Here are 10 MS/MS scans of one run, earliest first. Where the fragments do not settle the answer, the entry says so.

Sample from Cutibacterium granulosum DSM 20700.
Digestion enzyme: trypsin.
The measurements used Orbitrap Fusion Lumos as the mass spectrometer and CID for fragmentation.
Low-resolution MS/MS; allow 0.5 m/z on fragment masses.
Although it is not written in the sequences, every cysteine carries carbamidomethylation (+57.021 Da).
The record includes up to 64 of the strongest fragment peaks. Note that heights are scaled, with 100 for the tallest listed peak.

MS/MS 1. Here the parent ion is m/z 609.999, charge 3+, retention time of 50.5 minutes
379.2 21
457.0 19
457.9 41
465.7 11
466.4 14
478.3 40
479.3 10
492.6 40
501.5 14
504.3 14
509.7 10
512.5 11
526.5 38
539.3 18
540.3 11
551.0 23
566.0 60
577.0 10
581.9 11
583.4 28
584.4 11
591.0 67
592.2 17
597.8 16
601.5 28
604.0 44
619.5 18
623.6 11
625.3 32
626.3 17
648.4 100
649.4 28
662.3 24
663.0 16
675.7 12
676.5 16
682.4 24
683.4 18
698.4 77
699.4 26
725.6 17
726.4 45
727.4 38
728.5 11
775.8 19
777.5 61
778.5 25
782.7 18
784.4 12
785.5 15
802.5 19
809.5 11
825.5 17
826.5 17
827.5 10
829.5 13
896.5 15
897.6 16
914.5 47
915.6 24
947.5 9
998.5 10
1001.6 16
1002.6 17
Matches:
* RLSILN(+0.98)SEHEGLVFGR: very strong
Peaks accounted for:
- 379.2: y3
- 457.9: y8^2+ or b8^2+
- 478.3: y4
- 479.3: y4 isotope
- 526.5: b9^2+
- 566.0: y10^2+
- 583.4: b5
- 584.4: b5 isotope
- 591.0: b10^2+
- 604.0: p-H2O^3+
- 619.5: b11^2+
- 623.6: y11^2+
- 648.4: y6
- 649.4: y6 isotope
- 698.4: b6
- 699.4: b6 isotope
- 725.6: b13^2+
- 777.5: y7
- 778.5: y7 isotope
- 785.5: b7
- 896.5: b8-H2O or y8-H2O
- 914.5: y8 or b8

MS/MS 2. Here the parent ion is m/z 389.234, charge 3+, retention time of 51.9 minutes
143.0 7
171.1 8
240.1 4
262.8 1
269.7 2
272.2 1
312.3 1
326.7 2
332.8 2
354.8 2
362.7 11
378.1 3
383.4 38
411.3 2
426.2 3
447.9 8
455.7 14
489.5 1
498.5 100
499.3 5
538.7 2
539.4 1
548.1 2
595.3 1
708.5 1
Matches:
* AVTWLALVHR: very strong
Peaks accounted for:
- 143.0: a2
- 171.1: b2
- 332.8: y8^3+
- 354.8: y6^2+
- 378.1: b7^2+
- 383.4: p-H2O^3+
- 411.3: y3
- 447.9: y7^2+
- 498.5: y8^2+
- 708.5: y6

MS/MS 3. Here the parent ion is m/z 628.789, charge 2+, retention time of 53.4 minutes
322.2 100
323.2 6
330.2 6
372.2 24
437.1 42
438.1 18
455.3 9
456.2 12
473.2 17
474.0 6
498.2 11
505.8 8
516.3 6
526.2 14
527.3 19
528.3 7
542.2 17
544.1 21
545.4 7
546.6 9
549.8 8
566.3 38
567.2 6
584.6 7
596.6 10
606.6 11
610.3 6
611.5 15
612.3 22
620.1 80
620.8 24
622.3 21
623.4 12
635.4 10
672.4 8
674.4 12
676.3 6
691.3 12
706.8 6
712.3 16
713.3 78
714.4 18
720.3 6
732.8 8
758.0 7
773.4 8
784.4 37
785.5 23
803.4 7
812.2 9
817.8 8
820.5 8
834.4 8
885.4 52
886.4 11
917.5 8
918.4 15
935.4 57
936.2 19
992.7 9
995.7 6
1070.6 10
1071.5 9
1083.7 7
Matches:
* WGQTAFEN(+0.98)FR: very strong
Peaks accounted for:
- 322.2: y2
- 372.2: b3
- 437.1: y3
- 456.2: b4-NH3
- 473.2: b4
- 474.0: b4 isotope
- 516.3: a5
- 526.2: b5-H2O
- 544.1: b5
- 566.3: y4
- 567.2: y4 isotope
- 620.1: p-H2O^2+
- 691.3: b6
- 713.3: y5
- 714.4: y5 isotope
- 784.4: y6
- 785.5: y6 isotope
- 803.4: b7-NH3
- 820.5: b7
- 885.4: y7
- 886.4: y7 isotope
- 917.5: b8-H2O
- 918.4: b8-NH3
- 935.4: b8
- 936.2: b8 isotope
- 1070.6: y9
- 1071.5: y9 isotope

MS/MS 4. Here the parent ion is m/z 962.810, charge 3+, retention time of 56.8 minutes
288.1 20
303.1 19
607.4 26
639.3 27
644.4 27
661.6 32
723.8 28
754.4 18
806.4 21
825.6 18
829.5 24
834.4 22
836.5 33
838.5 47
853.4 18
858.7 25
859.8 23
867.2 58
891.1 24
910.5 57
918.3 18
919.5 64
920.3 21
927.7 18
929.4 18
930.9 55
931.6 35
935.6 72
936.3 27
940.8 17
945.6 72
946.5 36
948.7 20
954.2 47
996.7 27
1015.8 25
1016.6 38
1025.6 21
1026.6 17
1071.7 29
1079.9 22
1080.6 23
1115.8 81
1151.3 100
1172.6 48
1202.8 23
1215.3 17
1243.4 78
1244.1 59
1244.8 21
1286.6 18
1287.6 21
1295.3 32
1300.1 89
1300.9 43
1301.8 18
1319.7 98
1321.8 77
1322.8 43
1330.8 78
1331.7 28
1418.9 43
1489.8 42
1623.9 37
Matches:
* TWLGQAAQVAGSSWRPHTDELGYQ(+0.98)AR: weak
* TWLGQAAQVAGSSWR(+0.98)PHTDELGYQAR: very weak
Peaks accounted for (best match):
- 288.1: b2
- 639.3: b6-H2O
- 644.4: y11^2+
- 806.4: y13-H2O^2+
- 829.5: y23^3+
- 838.5: b8-H2O or b23^3+
- 867.2: y24^3+
- 929.4: y25^3+
- 930.9: y16^2+
- 1015.8: y18^2+
- 1025.6: b19^2+
- 1079.9: y19^2+
- 1115.8: y20^2+
- 1151.3: y21^2+
- 1215.3: y22^2+
- 1243.4: y23^2+
- 1287.6: y11
- 1300.1: y24^2+

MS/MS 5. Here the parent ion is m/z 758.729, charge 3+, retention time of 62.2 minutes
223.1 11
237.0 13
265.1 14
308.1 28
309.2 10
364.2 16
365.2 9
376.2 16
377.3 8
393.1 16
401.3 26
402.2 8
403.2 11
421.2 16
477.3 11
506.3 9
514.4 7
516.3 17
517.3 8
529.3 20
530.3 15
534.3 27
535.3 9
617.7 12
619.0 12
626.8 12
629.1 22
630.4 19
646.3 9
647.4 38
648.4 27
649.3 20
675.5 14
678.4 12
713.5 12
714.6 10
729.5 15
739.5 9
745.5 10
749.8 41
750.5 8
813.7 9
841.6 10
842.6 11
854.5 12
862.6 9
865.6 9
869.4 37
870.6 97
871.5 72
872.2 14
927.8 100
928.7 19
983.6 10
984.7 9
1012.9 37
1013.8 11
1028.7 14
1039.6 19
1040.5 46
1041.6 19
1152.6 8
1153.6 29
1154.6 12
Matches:
* SYGLLDQNTYTFLVKPTAN(+0.98)K: very weak
* SYGLLDQN(+0.98)TYTFLVKPTANK: very weak
* SYGLLDQ(+0.98)NTYTFLVKPTANK: very weak
Peaks accounted for (best match):
- 223.1: a2
- 308.1: b3
- 403.2: b4-H2O
- 421.2: b4
- 506.3: a5
- 514.4: y5-NH3
- 516.3: b5-H2O
- 534.3: b5
- 535.3: b5 isotope
- 619.0: y16^3+
- 749.8: y13^2+ or b13-H2O^2+
- 813.7: y14^2+
- 854.5: y8-NH3
- 927.8: y16^2+
- 1012.9: y18^2+

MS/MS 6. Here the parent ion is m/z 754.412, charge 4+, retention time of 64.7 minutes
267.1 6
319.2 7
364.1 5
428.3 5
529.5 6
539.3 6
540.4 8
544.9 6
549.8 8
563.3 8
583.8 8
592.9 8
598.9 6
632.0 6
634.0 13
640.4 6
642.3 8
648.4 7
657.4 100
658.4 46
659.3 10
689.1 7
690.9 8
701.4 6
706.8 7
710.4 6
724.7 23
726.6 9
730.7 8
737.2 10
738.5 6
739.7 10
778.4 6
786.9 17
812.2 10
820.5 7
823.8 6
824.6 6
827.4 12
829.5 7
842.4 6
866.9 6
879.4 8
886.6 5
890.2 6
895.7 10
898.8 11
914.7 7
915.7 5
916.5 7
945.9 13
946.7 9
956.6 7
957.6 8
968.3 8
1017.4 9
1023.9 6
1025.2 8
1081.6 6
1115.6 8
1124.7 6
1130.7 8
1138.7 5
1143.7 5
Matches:
* HSTGGVGDKITLPLAPLVAACGAAVPQLSGR at M+1: strong
Peaks accounted for:
- 319.2: y3
- 539.3: b6
- 634.0: b20^3+
- 640.4: y6-NH3
- 657.4: y6
- 658.4: y6 isotope
- 724.7: b15^2+
- 726.6: y15-H2O^2+
- 738.5: y7-H2O
- 786.9: b25^3+
- 827.4: y8
- 829.5: b17^2+
- 879.4: b18^2+
- 914.7: b19^2+
- 1115.6: y11

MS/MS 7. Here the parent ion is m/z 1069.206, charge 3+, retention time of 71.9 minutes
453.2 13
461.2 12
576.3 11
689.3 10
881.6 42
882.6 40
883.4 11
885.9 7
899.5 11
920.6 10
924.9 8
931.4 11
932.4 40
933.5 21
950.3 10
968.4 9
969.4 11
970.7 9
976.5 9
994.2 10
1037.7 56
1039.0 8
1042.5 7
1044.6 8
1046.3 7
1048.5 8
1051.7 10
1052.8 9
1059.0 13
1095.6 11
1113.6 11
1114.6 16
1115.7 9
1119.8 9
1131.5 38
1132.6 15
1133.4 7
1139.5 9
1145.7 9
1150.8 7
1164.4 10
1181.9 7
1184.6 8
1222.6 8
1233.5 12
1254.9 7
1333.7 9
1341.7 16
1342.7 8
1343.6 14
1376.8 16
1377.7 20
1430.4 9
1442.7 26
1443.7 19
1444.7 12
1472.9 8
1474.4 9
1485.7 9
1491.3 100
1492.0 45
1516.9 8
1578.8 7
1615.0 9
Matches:
* SHPMPVLSAGIMALSTFSGSTAEKDLDSLNK at M+1: strong
Peaks accounted for:
- 453.2: b4
- 461.2: y4
- 576.3: y5
- 689.3: y6 or y13^2+
- 885.9: y26^3+
- 920.6: b9
- 932.4: y8
- 933.5: y8 isotope
- 994.2: y29^3+
- 1044.6: y9-NH3
- 1114.6: y21^2+ or y10-H2O
- 1132.6: y10
- 1222.6: y24^2+
- 1233.5: y11
- 1376.8: y27^2+
- 1377.7: y13
- 1442.7: y28^2+
- 1472.9: b29^2+

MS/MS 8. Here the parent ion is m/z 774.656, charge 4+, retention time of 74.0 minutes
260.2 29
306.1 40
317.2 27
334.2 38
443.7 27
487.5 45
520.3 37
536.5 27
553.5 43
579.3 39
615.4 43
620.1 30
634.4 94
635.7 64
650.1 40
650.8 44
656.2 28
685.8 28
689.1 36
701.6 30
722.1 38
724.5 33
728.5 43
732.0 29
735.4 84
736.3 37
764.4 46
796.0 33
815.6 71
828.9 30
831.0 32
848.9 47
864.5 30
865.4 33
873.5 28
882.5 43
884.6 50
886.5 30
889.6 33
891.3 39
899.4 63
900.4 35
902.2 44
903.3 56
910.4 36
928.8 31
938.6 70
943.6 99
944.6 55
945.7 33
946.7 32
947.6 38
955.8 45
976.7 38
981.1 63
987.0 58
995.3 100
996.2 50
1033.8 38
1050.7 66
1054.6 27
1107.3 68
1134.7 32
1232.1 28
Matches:
* SVRDVVIDMGLLTSEQLDKIM(+15.99)TPQSFR at M+1: moderate
* SVRDVVIDMGLLTSEQ(+0.98)LDKIM(+15.99)TPQSFR: very weak
Peaks accounted for (best match):
- 634.4: y5
- 650.1: b12^2+
- 735.4: y6
- 736.3: y6 isotope
- 848.9: y14^2+
- 864.5: y7-H2O
- 882.5: y7
- 884.6: b8
- 899.4: y15^2+
- 955.8: y16^2+
- 1050.7: b19^2+
- 1054.6: b10-H2O
- 1107.3: b20^2+

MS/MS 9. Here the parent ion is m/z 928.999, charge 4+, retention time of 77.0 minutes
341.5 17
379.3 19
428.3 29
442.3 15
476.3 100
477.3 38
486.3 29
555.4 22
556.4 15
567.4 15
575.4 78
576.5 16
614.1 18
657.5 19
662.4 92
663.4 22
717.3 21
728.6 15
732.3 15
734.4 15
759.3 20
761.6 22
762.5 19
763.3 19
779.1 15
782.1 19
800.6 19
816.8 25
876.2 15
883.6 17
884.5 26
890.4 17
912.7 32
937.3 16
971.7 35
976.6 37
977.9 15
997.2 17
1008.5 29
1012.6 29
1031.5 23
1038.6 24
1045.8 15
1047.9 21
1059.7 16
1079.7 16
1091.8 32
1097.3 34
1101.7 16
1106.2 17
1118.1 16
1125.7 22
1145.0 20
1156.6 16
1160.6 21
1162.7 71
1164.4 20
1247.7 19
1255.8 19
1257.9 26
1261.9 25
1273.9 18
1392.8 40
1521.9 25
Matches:
* VKLTITMTFDELKPTLDQAYKDIASQVSVPGFR at M+1: strong
* VKLTITMTFDELKPTLDQ(+0.98)AYKDIASQVSVPGFR: very weak
Peaks accounted for (best match):
- 379.3: y3
- 442.3: b4
- 476.3: y4
- 477.3: y4 isotope
- 555.4: b5
- 575.4: y5
- 576.5: y5 isotope
- 662.4: y6
- 663.4: y6 isotope
- 761.6: y7
- 883.6: y16^2+
- 976.6: y9
- 1160.6: y11 or y21^2+
- 1162.7: y31^3+
- 1392.8: b12

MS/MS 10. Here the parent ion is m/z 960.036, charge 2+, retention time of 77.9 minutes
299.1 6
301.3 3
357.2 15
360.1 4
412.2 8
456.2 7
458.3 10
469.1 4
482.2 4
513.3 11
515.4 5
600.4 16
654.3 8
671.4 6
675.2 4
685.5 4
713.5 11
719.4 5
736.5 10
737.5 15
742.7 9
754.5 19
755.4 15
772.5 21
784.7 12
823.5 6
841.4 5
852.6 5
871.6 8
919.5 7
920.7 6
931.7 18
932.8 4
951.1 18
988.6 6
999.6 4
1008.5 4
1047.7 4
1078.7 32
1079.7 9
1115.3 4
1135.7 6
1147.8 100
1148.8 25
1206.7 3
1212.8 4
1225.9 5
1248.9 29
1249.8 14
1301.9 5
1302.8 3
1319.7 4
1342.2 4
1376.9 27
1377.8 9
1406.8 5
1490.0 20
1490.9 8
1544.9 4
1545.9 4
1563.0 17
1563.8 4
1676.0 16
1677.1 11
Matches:
* GM(+15.99)LFLDLIQEGNLGLIR at M+1: moderate
Peaks accounted for:
- 458.3: y4
- 675.2: b6-H2O
- 685.5: y6
- 742.7: y7
- 871.6: y8
- 919.5: b8
- 999.6: y9
- 1047.7: b9
- 1225.9: y11
- 1319.7: a12